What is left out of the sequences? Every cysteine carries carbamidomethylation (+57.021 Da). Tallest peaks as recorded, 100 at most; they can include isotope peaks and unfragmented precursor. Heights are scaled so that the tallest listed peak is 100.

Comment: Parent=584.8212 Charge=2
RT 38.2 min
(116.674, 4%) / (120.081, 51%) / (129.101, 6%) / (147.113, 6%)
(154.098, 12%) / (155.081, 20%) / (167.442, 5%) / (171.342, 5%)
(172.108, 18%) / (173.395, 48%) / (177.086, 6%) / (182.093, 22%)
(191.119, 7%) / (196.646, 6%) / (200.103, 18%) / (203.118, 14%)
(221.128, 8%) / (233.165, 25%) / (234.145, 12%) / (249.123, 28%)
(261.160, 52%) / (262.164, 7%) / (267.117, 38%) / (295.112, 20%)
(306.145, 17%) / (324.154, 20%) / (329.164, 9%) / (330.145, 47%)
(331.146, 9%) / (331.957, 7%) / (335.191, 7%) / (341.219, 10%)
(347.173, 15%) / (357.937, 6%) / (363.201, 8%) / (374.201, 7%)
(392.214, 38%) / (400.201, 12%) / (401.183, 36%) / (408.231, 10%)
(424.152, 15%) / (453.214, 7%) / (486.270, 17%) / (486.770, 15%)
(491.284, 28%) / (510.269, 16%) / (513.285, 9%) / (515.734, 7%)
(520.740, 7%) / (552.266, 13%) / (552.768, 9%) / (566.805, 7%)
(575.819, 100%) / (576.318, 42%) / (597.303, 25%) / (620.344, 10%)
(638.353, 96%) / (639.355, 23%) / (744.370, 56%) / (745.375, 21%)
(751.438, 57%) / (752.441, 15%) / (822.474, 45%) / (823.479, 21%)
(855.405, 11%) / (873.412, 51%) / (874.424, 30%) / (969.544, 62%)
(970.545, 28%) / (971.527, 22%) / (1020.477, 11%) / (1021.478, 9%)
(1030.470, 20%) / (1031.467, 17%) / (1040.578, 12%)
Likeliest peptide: QAFAIFVGTSK
Estimated confidence: secure, 99%
Other candidates: none in contention
Molecular formula: C55H85N13O15; Calculated monoisotopic mass: 1167.6288 Da; Share of listed intensity explained: 58%; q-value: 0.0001; Protein match: Antiseptic resistance protein (qacA1, A0A0D8FS87); Order not shown by the fragments: none
Ions assigned: [(120.081, "immonium F"), (129.101, "y1-H2O"), (147.113, "y1"), (172.108, "a2"), (182.093, "b2-H2O"), (200.103, "b2"), (233.165, "int(IF-CO)"), (234.145, "y2"), (261.160, "int(IF)"), (262.164, "int(IF)+i"), (329.164, "b3-H2O"), (330.145, "b3-NH3"), (331.146, "b3-NH3+i"), (335.191, "y3"), (347.173, "b3"), (374.201, "y4-H2O"), (392.214, "y4"), (400.201, "b4-H2O"), (401.183, "b4-NH3"), (491.284, "y5"), (513.285, "b5-H2O"), (575.819, "precursor-H2O^2"), (576.318, "precursor-H2O^2+i"), (620.344, "y6-H2O"), (638.353, "y6"), (639.355, "y6+i"), (751.438, "y7"), (752.441, "y7+i"), (822.474, "y8"), (823.479, "y8+i"), (969.544, "y9"), (970.545, "y9+i"), (1040.578, "y10")]

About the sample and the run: Material from Ferrimicrobium acidiphilum DSM 19497 was analysed. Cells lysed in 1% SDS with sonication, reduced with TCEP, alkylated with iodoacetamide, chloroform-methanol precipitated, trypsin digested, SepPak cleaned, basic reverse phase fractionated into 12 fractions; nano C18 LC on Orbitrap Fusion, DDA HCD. Experimental condition: run type: fraction series; strain: DSM 19497; material: cells; fraction: basic reverse phase fraction 02. enzyme=trypsin. These are HCD spectra acquired on Orbitrap Fusion.